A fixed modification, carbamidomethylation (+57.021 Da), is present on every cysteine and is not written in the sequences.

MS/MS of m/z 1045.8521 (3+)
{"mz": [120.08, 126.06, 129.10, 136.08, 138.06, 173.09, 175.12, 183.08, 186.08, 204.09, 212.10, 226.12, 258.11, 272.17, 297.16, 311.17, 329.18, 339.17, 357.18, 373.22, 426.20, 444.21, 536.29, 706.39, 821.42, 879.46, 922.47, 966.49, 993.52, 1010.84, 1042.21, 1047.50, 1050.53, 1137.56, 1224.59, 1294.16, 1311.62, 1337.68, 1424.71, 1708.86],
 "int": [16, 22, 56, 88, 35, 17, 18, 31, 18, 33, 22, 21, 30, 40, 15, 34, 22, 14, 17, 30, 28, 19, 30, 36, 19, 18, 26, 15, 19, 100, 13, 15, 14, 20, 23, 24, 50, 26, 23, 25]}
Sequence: unknown
Neutral mass: 3134.534 Da

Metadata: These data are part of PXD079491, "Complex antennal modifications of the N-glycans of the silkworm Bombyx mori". The specimen is from Bombyx mori. Sample details: extract: HILIC glycopeptide enrichment, trypsin in-solution digest. Protease: trypsin. The spectra come from Q Exactive HF, and fragmentation was by HCD.